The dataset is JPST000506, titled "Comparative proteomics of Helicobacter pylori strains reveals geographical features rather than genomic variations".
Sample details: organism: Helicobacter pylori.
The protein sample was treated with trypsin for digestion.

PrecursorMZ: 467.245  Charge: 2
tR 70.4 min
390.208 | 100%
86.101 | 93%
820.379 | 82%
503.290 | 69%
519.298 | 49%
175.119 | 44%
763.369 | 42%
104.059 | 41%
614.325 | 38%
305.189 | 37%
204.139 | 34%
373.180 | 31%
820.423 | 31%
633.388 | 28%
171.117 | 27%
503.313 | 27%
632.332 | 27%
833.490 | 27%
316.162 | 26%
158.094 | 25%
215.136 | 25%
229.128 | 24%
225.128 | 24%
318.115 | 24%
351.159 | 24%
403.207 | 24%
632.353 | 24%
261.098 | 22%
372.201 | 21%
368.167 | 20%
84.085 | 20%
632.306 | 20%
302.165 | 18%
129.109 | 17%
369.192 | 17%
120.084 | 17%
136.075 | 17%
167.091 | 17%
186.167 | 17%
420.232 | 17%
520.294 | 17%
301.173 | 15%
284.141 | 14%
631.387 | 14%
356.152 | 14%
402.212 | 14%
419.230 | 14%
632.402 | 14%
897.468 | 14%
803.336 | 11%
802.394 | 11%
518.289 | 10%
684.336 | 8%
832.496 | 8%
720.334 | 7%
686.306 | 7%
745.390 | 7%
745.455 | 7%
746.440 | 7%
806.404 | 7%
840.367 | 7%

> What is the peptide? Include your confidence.
LGMEIGSAR
Confidence in the match: confident
Close rivals: none close

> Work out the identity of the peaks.
390.208	y4
820.379	y8
503.290	y5
175.119	y1
763.369	y7
614.325	y6-H2O
373.180	y4-NH3
632.332	y6
316.162	y3-NH3
158.094	y1-NH3
229.128	y2-NH3
372.201	y4-H2O
284.141	b3-H2O
802.394	y8-H2O